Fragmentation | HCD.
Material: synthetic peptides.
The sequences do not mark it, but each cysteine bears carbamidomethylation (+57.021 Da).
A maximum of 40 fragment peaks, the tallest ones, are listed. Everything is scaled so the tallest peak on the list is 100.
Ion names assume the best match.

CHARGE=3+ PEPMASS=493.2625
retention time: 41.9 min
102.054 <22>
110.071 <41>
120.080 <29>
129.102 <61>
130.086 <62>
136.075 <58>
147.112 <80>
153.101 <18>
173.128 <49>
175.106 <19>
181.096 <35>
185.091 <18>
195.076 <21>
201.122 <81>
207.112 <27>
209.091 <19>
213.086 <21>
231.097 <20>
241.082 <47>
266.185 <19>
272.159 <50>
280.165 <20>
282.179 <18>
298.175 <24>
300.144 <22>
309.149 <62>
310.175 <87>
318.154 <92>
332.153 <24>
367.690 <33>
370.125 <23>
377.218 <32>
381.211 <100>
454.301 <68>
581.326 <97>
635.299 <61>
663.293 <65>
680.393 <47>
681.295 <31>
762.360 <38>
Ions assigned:
102.05 → a1
129.10 → y1-18
130.09 → y1-17
136.08 → immonium Y
147.11 → y1
231.10 → a2
241.08 → b2-18
272.16 → internal SIA
280.17 → internal TPV-18
298.18 → internal TPV
310.18 → y2
370.13 → b3-18
381.21 → y3
581.33 → y5
680.39 → y6
Candidate: EEEITPVVSIAYK [fairly high]
Modified residues: none
Theoretical neutral mass: 1476.7712 Da
Precursor mass error: -3.7 ppm
Matched intensity: 46%
Residues the ladder does not order: E1-V7, S9-I10